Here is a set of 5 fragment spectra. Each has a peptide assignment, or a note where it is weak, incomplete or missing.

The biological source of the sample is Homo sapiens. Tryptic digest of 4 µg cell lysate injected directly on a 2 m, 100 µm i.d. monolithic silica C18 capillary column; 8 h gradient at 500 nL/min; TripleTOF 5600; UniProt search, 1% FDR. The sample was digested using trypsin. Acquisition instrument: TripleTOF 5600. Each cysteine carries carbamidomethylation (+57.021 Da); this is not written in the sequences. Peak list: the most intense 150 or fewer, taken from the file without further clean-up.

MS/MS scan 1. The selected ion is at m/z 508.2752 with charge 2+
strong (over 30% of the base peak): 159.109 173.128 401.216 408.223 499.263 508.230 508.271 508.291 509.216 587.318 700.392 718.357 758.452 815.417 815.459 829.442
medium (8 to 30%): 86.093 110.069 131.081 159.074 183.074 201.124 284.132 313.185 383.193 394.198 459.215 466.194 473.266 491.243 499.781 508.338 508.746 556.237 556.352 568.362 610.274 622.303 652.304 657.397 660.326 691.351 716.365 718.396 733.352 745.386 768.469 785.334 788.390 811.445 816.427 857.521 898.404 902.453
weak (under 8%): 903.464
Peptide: LSDLKHM(ox)R
ID confidence: likely
Fragment matches: {"110.07": "imm. H", "173.13": "a_2", "201.12": "b_2", "459.22": "y_3", "499.26": "parent-H2O(2+)", "508.27": "parent(2+)", "587.32": "y_4", "700.39": "y_5", "815.42": "y_6", "816.43": "y_6 13C", "902.45": "y_7", "903.46": "y_7 13C"}

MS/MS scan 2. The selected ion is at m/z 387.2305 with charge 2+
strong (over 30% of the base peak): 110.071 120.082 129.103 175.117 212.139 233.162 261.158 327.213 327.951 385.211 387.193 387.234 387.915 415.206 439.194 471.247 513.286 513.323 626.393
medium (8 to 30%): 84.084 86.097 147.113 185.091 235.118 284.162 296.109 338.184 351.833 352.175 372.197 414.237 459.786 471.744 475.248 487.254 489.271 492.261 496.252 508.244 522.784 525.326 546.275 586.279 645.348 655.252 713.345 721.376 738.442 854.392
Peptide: KLGDVNK
ID confidence: likely
Fragment matches: {"86.10": "imm. L/I", "129.10": "y_1-H2O", "147.11": "y_1", "261.16": "y_2", "414.24": "b_4", "475.25": "y_4", "645.35": "y_6"}

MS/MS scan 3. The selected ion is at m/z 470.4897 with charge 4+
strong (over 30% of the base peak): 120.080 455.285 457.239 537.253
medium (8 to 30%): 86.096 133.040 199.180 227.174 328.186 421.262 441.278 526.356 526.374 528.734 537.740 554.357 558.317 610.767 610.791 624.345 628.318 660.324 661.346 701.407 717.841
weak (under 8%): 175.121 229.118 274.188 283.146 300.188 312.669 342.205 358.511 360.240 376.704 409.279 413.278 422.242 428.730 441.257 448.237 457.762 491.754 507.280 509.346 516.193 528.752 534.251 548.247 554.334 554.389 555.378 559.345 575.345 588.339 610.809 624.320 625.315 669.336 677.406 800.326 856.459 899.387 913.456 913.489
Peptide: none found

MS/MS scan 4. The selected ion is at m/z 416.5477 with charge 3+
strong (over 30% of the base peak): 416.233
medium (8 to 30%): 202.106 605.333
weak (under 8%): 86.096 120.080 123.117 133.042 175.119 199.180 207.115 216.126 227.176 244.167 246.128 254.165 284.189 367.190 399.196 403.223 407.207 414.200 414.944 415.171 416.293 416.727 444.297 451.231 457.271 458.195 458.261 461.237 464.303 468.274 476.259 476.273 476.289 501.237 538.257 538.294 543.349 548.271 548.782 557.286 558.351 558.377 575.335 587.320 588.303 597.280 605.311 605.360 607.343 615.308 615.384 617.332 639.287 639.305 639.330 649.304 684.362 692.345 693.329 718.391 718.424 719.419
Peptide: unidentified

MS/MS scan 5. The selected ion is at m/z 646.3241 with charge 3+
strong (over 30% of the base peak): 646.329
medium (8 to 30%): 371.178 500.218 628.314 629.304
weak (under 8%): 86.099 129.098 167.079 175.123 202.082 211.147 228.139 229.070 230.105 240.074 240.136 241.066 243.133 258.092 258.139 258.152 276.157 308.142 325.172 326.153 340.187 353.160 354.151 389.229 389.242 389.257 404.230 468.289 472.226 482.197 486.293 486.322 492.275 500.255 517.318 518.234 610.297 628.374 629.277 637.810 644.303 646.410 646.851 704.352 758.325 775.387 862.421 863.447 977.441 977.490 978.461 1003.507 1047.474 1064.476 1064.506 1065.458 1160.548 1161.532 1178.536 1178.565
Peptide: unassigned